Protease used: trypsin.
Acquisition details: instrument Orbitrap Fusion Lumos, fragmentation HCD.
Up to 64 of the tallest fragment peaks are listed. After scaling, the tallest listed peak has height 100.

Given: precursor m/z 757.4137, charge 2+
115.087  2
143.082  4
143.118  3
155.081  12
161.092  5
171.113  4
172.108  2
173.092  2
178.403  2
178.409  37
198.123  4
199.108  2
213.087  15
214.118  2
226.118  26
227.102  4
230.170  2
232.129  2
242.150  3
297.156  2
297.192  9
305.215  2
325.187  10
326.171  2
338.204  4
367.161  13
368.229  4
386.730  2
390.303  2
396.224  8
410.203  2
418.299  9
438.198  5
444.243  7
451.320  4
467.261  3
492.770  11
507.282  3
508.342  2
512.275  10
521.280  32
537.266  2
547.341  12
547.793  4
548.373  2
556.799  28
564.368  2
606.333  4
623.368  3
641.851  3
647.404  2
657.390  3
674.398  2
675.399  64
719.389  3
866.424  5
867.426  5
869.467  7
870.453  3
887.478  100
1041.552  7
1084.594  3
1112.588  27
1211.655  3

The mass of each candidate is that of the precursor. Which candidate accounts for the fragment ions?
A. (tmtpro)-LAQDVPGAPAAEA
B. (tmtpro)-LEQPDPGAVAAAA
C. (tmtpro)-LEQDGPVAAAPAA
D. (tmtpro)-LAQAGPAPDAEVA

Select B ((tmtpro)-LEQPDPGAVAAAA).

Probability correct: 0.99
Annotation: y2-H2O at 143.082; internal AV-CO at 143.118; internal PG at 155.081; y2 at 161.092; internal AV at 171.113; internal QP-CO at 198.123; internal PD at 213.087; y3-H2O at 214.118; internal QP at 226.118; y3 at 232.129; internal AVA at 242.150; whole tag at 305.215; internal PGAV at 325.187; internal PDPG at 367.161; a1 at 390.303; internal PGAVA at 396.224; b1 at 418.299; internal QPDP at 438.198; internal PGAVAA at 467.261; internal PDPGAV at 537.266; b2 at 547.341; a3 at 647.404; b3-H2O at 657.390; b3 at 675.399; b5-H2O at 869.467; b5-NH3 at 870.453; b5 at 887.478; b7 at 1041.552; a8 at 1084.594; b8 at 1112.588; b9 at 1211.655